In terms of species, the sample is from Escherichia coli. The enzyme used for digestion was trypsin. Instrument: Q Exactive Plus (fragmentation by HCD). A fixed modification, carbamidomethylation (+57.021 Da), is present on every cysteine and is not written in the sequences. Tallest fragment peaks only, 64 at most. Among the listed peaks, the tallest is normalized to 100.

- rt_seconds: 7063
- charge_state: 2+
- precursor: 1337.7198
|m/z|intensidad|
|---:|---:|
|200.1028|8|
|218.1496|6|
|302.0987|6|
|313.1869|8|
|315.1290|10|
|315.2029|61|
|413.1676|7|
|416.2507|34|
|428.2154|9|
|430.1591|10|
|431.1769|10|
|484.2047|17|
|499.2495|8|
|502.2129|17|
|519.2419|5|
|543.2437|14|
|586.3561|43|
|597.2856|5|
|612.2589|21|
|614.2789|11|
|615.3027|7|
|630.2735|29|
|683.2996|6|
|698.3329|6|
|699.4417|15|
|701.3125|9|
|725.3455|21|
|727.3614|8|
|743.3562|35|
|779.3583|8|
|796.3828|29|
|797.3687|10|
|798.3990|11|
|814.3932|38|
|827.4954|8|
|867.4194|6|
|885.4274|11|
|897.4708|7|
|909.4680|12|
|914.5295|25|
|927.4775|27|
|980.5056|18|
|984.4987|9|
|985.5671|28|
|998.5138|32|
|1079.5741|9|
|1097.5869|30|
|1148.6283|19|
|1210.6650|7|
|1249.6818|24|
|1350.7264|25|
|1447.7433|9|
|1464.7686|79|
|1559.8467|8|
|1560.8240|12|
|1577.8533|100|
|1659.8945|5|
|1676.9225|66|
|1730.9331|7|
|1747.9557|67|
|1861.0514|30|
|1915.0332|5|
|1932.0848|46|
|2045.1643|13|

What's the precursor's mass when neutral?
2673.425 Da, obtained as 2 × (m/z − 1.00728).

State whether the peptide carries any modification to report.
The answer is no.

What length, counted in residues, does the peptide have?
Residue count: 26.

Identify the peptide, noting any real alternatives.
SLDDAQIALAVINTTYASQIGLTPAK (0.99)

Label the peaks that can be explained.
1577.8533	y(15)
1464.7686	y(14)
1747.9557	y(17)
1676.9225	y(16)
315.2029	y(3)
1932.0848	y(19)
586.3561	y(6)
814.3932	b(8)
743.3562	b(7)
416.2507	y(4)
998.5138	b(10)
1861.0514	y(18)
1097.5869	b(11)
796.3828	b(8)-H2O
630.2735	b(6)
985.5671	y(10)
927.4775	b(9)
1350.7264	y(13)
914.5295	y(9)
1249.6818	y(12)
725.3455	b(7)-H2O
612.2589	b(6)-H2O
1148.6283	y(11)
980.5056	b(10)-H2O
502.2129	b(5)
484.2047	b(5)-H2O
699.4417	y(7)
2045.1643	y(20)
909.4680	b(9)-H2O
1560.8240	y(15)-NH3
431.1769	b(4)
430.1591	internal DDAQ
797.3687	b(8)-NH3
315.1290	internal DAQ
1447.7433	y(14)-NH3
428.2154	internal DAQI
1079.5741	b(11)-H2O
200.1028	internal AQ
1559.8467	y(15)-H2O
313.1869	internal AQI
827.4954	y(8)
413.1676	b(4)-H2O
1730.9331	y(17)-NH3
1210.6650	b(12)
302.0987	internal DDA
218.1496	y(2)
1659.8945	y(16)-NH3

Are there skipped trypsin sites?
Missed cleavages: none.